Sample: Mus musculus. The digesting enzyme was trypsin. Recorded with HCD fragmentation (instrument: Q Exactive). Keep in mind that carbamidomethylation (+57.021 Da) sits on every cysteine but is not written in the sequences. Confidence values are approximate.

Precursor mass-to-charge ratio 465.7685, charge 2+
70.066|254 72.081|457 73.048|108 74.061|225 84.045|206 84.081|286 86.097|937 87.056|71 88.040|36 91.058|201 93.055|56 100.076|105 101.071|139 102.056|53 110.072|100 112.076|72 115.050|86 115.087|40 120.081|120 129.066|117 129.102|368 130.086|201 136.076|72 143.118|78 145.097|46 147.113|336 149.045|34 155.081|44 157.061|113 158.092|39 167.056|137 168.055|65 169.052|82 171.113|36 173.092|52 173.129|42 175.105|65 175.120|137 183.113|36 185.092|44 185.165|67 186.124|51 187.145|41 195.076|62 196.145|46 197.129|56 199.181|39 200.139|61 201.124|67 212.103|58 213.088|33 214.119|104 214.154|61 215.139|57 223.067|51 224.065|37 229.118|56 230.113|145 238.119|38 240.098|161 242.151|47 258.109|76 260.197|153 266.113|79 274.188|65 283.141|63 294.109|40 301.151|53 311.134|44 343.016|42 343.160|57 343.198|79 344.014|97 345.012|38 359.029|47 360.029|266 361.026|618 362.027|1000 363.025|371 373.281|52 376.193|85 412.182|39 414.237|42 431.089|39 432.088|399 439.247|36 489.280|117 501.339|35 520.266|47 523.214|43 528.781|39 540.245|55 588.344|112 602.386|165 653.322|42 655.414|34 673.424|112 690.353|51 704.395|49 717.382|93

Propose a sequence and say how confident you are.
[+27.9949]-QTATQLLK (confidence 0.85); else QT[+27.9949]ATQLLK (confidence 0.05)
Too few site-determining ions to place the modification firmly.

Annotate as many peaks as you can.
86.097 Imm-L/I, 129.102 y1-H2O, 147.113 y1, 84.081 Imm-K-NH3, 74.061 Imm-T, 84.045 Imm-Q-NH3, 130.086 y1-NH3, 602.386 y5, 240.098 b2-H2O, 260.197 y2, 230.113 a2, 101.071 Imm-Q, 129.066 a1, 157.061 b1, 673.424 y6, 343.198 int TQL, 258.109 b2, 540.245 b5-H2O, 301.151 a3, 373.281 y3, 311.134 b3-H2O, 653.322 b6-H2O, 414.237 int ATQL, 412.182 b4-H2O, 501.339 y4, 655.414 y6-H2O

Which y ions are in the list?
y1, y2, y3, y4, y5 and y6.

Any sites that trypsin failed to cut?
There are none.

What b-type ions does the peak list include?
b1 and b2.

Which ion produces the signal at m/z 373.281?
Peak at m/z 373.281, assigned y3: the last 3 residues (LLK), charge 1+.